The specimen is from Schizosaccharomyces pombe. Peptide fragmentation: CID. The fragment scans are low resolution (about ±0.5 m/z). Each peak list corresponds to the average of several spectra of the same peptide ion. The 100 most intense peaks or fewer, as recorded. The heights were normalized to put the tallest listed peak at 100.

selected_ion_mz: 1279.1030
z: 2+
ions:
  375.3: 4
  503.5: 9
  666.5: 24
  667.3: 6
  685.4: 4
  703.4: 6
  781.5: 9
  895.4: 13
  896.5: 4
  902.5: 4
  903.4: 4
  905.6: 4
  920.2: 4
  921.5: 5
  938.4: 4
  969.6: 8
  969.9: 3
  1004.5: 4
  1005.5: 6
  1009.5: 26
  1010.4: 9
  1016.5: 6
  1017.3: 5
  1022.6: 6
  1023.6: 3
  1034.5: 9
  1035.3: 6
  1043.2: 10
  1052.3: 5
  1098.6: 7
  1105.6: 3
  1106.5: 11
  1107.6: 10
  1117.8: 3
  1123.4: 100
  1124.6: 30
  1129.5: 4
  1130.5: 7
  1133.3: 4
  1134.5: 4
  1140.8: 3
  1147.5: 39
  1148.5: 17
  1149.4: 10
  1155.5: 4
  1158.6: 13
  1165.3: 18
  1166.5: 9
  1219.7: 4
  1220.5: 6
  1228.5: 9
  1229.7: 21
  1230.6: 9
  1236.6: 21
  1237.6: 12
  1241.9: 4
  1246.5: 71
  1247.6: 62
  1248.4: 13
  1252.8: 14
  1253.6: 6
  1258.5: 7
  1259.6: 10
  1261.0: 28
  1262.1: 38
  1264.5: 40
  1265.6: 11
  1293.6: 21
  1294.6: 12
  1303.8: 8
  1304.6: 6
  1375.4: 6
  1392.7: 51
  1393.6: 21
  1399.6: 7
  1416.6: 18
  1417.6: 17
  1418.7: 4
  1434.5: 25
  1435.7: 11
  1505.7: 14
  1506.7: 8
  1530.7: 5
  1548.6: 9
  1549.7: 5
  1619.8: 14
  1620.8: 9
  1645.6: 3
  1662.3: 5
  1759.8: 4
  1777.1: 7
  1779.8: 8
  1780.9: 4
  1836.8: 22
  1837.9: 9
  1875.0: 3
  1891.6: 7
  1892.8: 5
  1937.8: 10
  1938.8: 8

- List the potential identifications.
  EITEFTGC(+57.02)NLVGLNNNDYQISR [0.99]

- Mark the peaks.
  - y3, 375.3
- y4, 503.5
- y5, 666.5
- b6-H2O, 703.4
- y6, 781.5
- y7, 895.4
- y7 isotope, 896.5
- b8-H2O, 920.2
- b8, 938.4
- y17++, 969.6
- y8, 1009.5
- y8 isotope, 1010.4
- b9-H2O, 1034.5
- y18++, 1043.2
- b9, 1052.3
- y9-H2O, 1105.6
- y9-NH3, 1106.5
- y9, 1123.4
- y9 isotope, 1124.6
- b10-H2O, 1147.5
- b10, 1165.3
- b10 isotope, 1166.5
- y10, 1236.6
- y10 isotope, 1237.6
- b11-H2O, 1246.5
- b11-H2O isotope, 1247.6
- b11, 1264.5
- b11 isotope, 1265.6
- y11, 1293.6
- y11 isotope, 1294.6
- y12, 1392.7
- y12 isotope, 1393.6
- b13-H2O, 1416.6
- b13, 1434.5
- b13 isotope, 1435.7
- y13, 1505.7
- y13 isotope, 1506.7
- b14-H2O, 1530.7
- b14, 1548.6
- b14 isotope, 1549.7
- y14, 1619.8
- y14 isotope, 1620.8
- b15-NH3, 1645.6
- b16-NH3, 1759.8
- y15, 1779.8
- y15 isotope, 1780.9
- y16, 1836.8
- y16 isotope, 1837.9
- y17, 1937.8
- y17 isotope, 1938.8

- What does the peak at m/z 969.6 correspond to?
  m/z 969.6 is due to y17++, that is, the last 17 residues (TGCNLVGLNNNDYQISR), charge 2+.

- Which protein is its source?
  Sterol 24-C-methyltransferase erg6 (erg6, O14321), residues 141 to 162.

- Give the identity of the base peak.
  m/z 1123.4: y9, the last 9 residues (NNNDYQISR), charge 1+.